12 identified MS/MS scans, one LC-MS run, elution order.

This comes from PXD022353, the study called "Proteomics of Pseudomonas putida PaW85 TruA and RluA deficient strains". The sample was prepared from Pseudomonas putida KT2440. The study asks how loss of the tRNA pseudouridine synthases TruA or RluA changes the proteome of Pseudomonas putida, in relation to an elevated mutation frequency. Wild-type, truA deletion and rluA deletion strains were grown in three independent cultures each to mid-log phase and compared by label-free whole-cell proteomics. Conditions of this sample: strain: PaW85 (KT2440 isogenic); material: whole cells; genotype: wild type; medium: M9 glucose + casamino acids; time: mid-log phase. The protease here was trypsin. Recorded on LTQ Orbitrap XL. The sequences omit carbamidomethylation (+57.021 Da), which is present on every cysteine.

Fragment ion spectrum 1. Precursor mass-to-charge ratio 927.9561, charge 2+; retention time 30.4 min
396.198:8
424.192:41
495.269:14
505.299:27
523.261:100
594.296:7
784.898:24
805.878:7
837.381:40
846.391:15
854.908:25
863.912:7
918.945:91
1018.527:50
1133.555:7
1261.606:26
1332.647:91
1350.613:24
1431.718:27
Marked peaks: 505.30 -> y5 | 1018.53 -> y10 | 1133.56 -> y11 | 1261.61 -> y12 | 1332.65 -> y13 | 1431.72 -> y14 | 784.90 -> y15^2 | 424.19 -> b4 | 523.26 -> b5 | 594.30 -> b6 | 837.38 -> b8 | 1350.61 -> b13 | 854.91 -> b17^2 | 846.39 -> b17-NH3^2 | 396.20 -> a4 | 495.27 -> a5 | 918.95 -> precursor-H2O^2
Putative peptide: GTQHVAQDAGNRDTGTVK (fairly high, 90%)
PTMs: none
Chemical formula: C74H123N27O29
Theoretical neutral mass: 1853.8980 Da
Precursor neutral mass: 1853.898 Da

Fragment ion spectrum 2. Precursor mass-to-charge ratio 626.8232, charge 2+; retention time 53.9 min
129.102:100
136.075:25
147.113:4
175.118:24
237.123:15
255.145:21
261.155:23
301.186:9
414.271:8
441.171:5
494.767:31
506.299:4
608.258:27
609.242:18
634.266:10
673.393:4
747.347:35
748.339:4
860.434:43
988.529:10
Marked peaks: 147.11 -> y1 | 261.16 -> y3 | 634.27 -> y6 | 747.35 -> y7 | 860.43 -> y8 | 988.53 -> y9 | 494.77 -> y9^2 | 506.30 -> b4 | 129.10 -> y1-H2O | 301.19 -> b5-H2O^2 | 237.12 -> a2 | 136.08 -> imm. Y
Putative peptide: YTKLIEEDGGK (high, 99%)
PTMs: none
Chemical formula: C55H89N13O20
Theoretical neutral mass: 1251.6347 Da
Precursor neutral mass: 1251.632 Da

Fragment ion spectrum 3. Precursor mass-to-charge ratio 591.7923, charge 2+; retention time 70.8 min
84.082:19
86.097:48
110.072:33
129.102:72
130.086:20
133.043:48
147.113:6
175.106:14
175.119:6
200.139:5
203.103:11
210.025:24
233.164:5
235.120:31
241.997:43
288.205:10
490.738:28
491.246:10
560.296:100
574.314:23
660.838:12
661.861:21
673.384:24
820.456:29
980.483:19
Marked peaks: 147.11 -> y1 | 560.30 -> y4 | 673.38 -> y5 | 820.46 -> y6 | 980.48 -> y7 | 490.74 -> y7^2 | 203.10 -> b2 | 129.10 -> y1-H2O | 130.09 -> y1-NH3 | 175.11 -> a2 | 84.08 -> imm. K-NH3 | 86.10 -> imm. L/I | 133.04 -> imm. C(cam)
Putative peptide: TTCFLPCRK (high, 99%)
PTMs: only the fixed ones
Chemical formula: C50H83N15O14S2
Theoretical neutral mass: 1181.5685 Da
Precursor neutral mass: 1181.570 Da

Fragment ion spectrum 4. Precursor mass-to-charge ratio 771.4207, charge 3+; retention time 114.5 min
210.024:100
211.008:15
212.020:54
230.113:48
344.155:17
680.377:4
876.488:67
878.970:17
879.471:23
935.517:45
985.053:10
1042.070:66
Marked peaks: 680.38 -> y6 | 876.49 -> y8 | 878.97 -> y16^2 | 935.52 -> y17^2 | 985.05 -> y18^2 | 1042.07 -> y19^2 | 230.11 -> b2 | 344.16 -> b3 | 879.47 -> y16^2+i
Putative peptide: TQNVLNERPAGQKPVALSSFR (fairly high, 90%)
PTMs: none
Chemical formula: C100H166N32O31
Theoretical neutral mass: 2311.2397 Da
Precursor neutral mass: 2311.240 Da

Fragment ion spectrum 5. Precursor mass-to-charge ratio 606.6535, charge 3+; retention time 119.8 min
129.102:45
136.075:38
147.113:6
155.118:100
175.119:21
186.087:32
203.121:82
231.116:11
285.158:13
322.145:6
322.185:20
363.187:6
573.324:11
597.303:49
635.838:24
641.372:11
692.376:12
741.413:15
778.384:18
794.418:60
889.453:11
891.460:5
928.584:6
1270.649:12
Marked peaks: 147.11 -> y1 | 363.19 -> y3 | 573.32 -> y5 | 741.41 -> y7 | 635.84 -> y13^2 | 692.38 -> y14^2 | 794.42 -> y16^2 | 231.12 -> b2 | 129.10 -> y1-H2O | 203.12 -> a2
Putative peptide: VMGFIGGTADKPAPITDK (fairly high, 90%)
PTMs: none
Chemical formula: C81H132N20O25S
Theoretical neutral mass: 1816.9393 Da
Precursor neutral mass: 1816.939 Da

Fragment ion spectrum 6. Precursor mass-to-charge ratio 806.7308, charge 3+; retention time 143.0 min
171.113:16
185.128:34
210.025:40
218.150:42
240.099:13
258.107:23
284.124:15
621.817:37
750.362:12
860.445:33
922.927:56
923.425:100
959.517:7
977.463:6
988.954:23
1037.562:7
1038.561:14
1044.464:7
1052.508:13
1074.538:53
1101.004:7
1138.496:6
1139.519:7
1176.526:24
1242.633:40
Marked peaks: 218.15 -> y2 | 860.45 -> y7 | 959.52 -> y8 | 1074.54 -> y9 | 1242.63 -> y11 | 621.82 -> y11^2 | 171.11 -> b2 | 1176.53 -> b11 | 1101.00 -> b20^2 | 284.12 -> int PAD
Putative peptide: VASNGGKDWFNPADVEIERDAK (fairly high, 90%)
PTMs: none
Chemical formula: C105H160N30O36
Theoretical neutral mass: 2417.1612 Da
Precursor neutral mass: 2417.171 Da

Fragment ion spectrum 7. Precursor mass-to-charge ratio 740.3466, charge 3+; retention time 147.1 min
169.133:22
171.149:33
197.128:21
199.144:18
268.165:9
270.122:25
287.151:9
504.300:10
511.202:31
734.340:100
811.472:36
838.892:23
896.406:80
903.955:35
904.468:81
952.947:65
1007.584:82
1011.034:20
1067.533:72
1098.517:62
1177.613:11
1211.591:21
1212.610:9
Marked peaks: 904.47 -> y7 | 1067.53 -> y8 | 838.89 -> y13^2 | 896.41 -> y14^2 | 952.95 -> y15^2 | 511.20 -> b8-H2O^2 | 287.15 -> a2 | 734.34 -> precursor-H2O^3
Putative peptide: QWLDEDDHLYEETLREK (fairly high, 90%)
PTMs: none
Chemical formula: C97H143N25O35
Theoretical neutral mass: 2218.0178 Da
Precursor neutral mass: 2218.018 Da

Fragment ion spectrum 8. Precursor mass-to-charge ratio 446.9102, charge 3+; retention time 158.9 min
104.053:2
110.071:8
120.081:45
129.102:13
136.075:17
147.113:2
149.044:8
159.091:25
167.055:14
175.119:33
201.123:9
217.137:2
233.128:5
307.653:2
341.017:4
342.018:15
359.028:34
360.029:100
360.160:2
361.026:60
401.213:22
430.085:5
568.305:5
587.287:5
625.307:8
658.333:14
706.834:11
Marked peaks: 175.12 -> y1 | 401.21 -> y3 | 587.29 -> y4 | 658.33 -> y5 | 568.31 -> b6 | 159.09 -> imm. W
Putative peptide: TPIANALAWPER (fairly high, 90%)
PTMs: none
Chemical formula: C61H95N17O17
Theoretical neutral mass: 1337.7092 Da
Precursor neutral mass: 1337.709 Da

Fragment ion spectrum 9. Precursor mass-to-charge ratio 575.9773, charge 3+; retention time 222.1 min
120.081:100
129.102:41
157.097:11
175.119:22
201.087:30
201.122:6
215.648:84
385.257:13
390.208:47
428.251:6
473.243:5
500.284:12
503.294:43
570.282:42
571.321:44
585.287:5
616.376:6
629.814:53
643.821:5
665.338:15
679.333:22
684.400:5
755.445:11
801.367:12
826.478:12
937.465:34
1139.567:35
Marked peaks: 175.12 -> y1 | 385.26 -> y3 | 500.28 -> y4 | 571.32 -> y5 | 684.40 -> y6 | 755.45 -> y7 | 826.48 -> y8 | 801.37 -> b7 | 473.24 -> int PFVE | 120.08 -> imm. F
Putative peptide: EQAPFVEVAALADLPR (high, 98%)
PTMs: none
Chemical formula: C78H124N20O24
Theoretical neutral mass: 1724.9097 Da
Precursor neutral mass: 1724.910 Da

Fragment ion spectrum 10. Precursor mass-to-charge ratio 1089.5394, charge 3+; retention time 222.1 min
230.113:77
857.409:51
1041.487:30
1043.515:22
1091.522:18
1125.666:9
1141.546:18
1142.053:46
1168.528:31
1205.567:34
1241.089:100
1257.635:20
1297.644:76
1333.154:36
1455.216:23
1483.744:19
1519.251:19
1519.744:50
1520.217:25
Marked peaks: 1168.53 -> y11 | 1041.49 -> y19^2 | 1141.55 -> y21^2 | 1205.57 -> y22^2 | 1241.09 -> y23^2 | 1297.64 -> y24^2 | 1333.15 -> y25^2 | 1455.22 -> y27^2 | 1483.74 -> y28^2 | 1519.25 -> y29^2 | 230.11 -> b2 | 1142.05 -> y21^2+i | 1519.74 -> y29^2+i
Putative peptide: TQAGPFALAQTVTLEELEQAHAEGGNEALDR (fairly high, 90%)
PTMs: none
Chemical formula: C139H220N40O51
Theoretical neutral mass: 3265.5851 Da
Precursor neutral mass: 3265.596 Da

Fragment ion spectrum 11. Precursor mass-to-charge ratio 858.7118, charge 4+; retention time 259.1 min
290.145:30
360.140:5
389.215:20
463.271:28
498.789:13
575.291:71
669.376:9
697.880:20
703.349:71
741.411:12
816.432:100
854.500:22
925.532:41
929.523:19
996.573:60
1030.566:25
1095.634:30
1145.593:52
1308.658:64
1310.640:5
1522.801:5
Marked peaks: 290.15 -> y2 | 389.22 -> y3 | 575.29 -> y4 | 703.35 -> y5 | 816.43 -> y6 | 929.52 -> y7 | 1030.57 -> y8 | 1145.59 -> y9 | 1308.66 -> y10 | 1522.80 -> y12 | 741.41 -> b7 | 854.50 -> b8 | 925.53 -> b9 | 463.27 -> b9^2 | 996.57 -> b10 | 498.79 -> b10^2 | 1095.63 -> b11 | 669.38 -> b13^2 | 697.88 -> b14^2
Putative peptide: VALKEAELAAVNQGVIMTATLYDTLLQWVDR (high, 99%)
PTMs: none
Chemical formula: C154H251N39O47S
Theoretical neutral mass: 3430.8170 Da
Precursor neutral mass: 3430.818 Da

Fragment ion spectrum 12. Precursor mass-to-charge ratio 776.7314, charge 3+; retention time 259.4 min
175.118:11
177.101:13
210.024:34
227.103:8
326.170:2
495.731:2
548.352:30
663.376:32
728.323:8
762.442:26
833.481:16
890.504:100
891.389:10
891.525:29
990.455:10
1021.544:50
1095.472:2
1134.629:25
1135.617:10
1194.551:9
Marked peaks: 175.12 -> y1 | 548.35 -> y4 | 663.38 -> y5 | 762.44 -> y6 | 833.48 -> y7 | 890.50 -> y8 | 1021.54 -> y9 | 1134.63 -> y10 | 1095.47 -> b9 | 1194.55 -> b10 | 177.10 -> a2 | 227.10 -> int PE | 326.17 -> int PEV | 728.32 -> int PEVLEC
Putative peptide: GFPEVLECYVLMGAVDFLLR (fairly high, 90%)
PTMs: only the fixed ones
Chemical formula: C108H166N24O29S2
Theoretical neutral mass: 2327.1694 Da
Precursor neutral mass: 2327.172 Da